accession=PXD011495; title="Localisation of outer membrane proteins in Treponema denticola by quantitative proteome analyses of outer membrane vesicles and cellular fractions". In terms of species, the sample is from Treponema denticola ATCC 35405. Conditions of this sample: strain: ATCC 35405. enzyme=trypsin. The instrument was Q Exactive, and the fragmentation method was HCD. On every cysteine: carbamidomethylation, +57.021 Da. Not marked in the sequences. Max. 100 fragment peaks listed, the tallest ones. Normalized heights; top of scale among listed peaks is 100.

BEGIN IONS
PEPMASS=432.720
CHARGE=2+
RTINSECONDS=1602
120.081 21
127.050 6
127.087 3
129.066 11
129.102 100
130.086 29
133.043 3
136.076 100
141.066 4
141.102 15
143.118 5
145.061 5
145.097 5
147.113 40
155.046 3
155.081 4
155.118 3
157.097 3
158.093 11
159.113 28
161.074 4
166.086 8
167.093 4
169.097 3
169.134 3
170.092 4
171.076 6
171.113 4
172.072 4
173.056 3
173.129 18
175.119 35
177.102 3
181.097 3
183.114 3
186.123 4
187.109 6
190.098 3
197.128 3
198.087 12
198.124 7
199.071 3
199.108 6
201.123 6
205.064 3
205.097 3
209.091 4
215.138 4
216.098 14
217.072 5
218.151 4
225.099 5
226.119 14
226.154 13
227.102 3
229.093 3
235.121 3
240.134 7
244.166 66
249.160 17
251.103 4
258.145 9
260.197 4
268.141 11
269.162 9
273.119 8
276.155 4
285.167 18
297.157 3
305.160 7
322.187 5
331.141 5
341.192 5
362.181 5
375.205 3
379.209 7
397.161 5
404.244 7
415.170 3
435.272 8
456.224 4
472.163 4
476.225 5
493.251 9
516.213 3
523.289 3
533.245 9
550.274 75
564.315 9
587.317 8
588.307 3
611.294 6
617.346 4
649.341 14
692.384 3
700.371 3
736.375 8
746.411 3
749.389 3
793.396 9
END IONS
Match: AGSVGNGFR
Match probability: 99%
Modified residues: none
Formula: C36H57N13O12
Monoisotopic mass: 863.4250 Da
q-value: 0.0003
Observed mass: 863.425 Da
Residues whose order the peaks leave open: none
Assigned peaks: 120.08 [Imm-F], 129.07 [b2], 158.09 [y1-NH3], 175.12 [y1], 198.09 [b3-H2O], 216.10 [b3], 229.09 [GNG internal], 297.16 [b4-H2O], 305.16 [y2-NH3], 322.19 [y2], 362.18 [y3-NH3], 379.21 [y3], 476.23 [y4-NH3], 493.25 [y4], 533.25 [y5-NH3], 550.27 [y5], 649.34 [y6], 736.38 [y7], 793.40 [y8]